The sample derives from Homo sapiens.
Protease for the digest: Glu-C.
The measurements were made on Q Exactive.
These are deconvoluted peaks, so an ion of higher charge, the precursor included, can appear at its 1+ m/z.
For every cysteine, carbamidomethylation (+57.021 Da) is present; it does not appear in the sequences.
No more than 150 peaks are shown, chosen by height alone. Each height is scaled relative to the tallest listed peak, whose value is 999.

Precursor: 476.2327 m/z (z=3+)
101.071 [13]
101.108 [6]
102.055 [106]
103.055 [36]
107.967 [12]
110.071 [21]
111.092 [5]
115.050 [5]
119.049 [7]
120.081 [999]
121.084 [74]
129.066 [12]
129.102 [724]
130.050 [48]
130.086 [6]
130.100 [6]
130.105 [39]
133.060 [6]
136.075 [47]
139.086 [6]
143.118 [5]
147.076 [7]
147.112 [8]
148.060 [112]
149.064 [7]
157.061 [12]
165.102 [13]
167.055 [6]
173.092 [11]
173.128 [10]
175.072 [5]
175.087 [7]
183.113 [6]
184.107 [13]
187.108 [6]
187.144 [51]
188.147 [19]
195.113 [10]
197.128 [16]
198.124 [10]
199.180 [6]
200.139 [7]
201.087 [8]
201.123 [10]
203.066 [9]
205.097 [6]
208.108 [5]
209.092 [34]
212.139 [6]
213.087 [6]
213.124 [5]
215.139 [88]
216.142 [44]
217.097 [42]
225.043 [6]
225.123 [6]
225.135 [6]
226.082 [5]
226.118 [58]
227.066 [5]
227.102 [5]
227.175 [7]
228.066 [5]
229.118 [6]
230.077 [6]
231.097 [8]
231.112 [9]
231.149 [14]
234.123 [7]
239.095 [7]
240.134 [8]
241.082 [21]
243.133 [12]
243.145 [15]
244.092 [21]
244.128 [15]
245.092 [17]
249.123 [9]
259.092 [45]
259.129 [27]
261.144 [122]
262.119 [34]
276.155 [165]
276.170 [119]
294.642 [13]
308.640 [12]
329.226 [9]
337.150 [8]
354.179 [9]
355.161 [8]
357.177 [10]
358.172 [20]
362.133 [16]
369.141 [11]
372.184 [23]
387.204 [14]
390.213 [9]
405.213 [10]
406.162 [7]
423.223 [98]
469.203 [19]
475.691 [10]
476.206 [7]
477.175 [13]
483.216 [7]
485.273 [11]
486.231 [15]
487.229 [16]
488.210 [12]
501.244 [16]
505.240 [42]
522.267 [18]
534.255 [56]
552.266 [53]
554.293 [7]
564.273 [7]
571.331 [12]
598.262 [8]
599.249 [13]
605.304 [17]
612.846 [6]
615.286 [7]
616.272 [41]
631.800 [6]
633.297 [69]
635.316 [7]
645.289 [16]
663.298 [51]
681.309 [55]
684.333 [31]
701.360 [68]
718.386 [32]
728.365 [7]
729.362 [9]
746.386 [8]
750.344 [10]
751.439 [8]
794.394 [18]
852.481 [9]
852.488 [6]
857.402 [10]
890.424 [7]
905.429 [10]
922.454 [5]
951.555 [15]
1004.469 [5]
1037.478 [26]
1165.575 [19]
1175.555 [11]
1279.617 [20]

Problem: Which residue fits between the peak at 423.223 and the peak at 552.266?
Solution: Gap: 129.043 | Match: glutamate (E) | Residue mass: 129.043

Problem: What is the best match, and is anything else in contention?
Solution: FNKDQLEEFKE
Probability: 99%
Runners-up: n/a

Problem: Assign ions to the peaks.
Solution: 101.071 imm(Q); 101.108 imm(K); 102.055 imm(E); 120.081 imm(F); 121.084 imm(F) M+1; 130.050 y_1-H2O; 148.060 y_1; 149.064 y_1 M+1; 215.139 internal LE-CO; 225.123 internal LE-H2O; 231.097 internal EE-CO; 234.123 a_2; 241.082 internal EE-H2O; 243.133 internal LE; 243.145 internal NK; 244.092 internal DQ; 244.128 internal KD; 245.092 b_2-NH3; 259.092 internal EE; 259.129 y_2-NH3; 262.119 b_2; 276.155 y_2; 276.170 internal FK; 308.640 b_5-NH3^2; 357.177 internal DQL; 358.172 internal NKD; 390.213 b_3; 405.213 y_3-H2O; 406.162 internal EEF; 423.223 y_3; 485.273 internal KDQL; 486.231 internal NKDQ; 487.229 b_4-H2O; 488.210 b_4-NH3; 505.240 b_4; 534.255 y_4-H2O; 552.266 y_4; 605.304 a_5; 615.286 b_5-H2O; 616.272 b_5-NH3; 631.800 b_10-NH3^2; 633.297 b_5; 663.298 y_5-H2O; 681.309 y_5; 718.386 a_6; 728.365 b_6-H2O; 729.362 b_6-NH3; 746.386 b_6; 794.394 y_6; 905.429 y_7-NH3; 922.454 y_7; 1004.469 b_8; 1037.478 y_8; 1165.575 y_9

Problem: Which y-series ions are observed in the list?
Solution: y1, y2, y3, y4, y5, y6, y7, y8 and y9.